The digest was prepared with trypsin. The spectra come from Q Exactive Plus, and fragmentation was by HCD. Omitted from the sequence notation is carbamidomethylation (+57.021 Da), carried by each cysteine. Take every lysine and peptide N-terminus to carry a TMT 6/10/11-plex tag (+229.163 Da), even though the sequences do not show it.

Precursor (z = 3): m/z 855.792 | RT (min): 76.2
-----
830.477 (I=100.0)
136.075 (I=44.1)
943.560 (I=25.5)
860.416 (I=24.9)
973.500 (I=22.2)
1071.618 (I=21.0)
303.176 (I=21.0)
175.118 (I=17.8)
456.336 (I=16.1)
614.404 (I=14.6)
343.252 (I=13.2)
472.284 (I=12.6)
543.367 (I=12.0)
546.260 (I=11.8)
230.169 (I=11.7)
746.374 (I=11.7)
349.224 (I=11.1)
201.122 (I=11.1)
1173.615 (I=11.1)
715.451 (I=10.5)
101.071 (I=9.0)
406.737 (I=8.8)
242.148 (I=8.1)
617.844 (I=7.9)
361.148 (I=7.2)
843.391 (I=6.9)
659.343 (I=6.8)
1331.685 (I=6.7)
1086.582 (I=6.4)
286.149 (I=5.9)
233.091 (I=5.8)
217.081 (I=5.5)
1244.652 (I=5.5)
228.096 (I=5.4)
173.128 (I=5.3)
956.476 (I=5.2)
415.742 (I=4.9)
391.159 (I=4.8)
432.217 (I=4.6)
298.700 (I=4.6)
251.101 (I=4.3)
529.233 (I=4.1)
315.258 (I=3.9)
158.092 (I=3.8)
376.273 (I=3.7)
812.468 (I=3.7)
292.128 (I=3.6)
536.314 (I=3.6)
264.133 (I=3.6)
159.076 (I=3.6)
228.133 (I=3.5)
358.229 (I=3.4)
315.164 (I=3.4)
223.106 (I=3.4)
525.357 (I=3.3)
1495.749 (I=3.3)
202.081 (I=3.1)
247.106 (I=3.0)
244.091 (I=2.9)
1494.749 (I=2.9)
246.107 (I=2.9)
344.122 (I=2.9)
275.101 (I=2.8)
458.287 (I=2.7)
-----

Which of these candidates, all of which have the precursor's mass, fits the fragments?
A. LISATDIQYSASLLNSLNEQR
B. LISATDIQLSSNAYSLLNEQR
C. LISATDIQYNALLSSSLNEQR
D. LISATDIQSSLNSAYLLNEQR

A
Number of matched b and y ions: 21 for A, 14 for B, 16 for C and 14 for D.

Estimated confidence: 99%
Fragment ions:
101.071,immonium Q
136.075,immonium Y
158.092,y(1)-NH3
159.076,int. SA
173.128,int. IS-CO
175.118,y(1)
201.122,int. IS
202.081,int. NS
217.081,int. TD
223.106,int. YS-CO
228.096,int. SAS-H2O
228.133,int. LN
230.169,cleaved tag
233.091,int. YS-H2O
242.148,int. IQ
244.091,int. NE
246.107,int. SAS
251.101,int. YS
264.133,int. QY-CO
286.149,y(2)-NH3
292.128,int. QY
303.176,y(2)
315.164,int. LNS
315.258,a(1)
343.252,b(1)
432.217,y(3)
456.336,b(2)
525.357,b(3)-H2O
529.233,y(4)-NH3
543.367,b(3)
546.260,y(4)
614.404,b(4)
659.343,y(5)
715.451,b(5)
746.374,y(6)
812.468,b(6)-H2O
830.477,b(6)
843.391,y(7)-NH3
860.416,y(7)
943.560,b(7)
956.476,y(8)-NH3
973.500,y(8)
1071.618,b(8)
1086.582,y(9)
1173.615,y(10)
1244.652,y(11)
1331.685,y(12)
1494.749,y(13)
1495.749,y(13)+i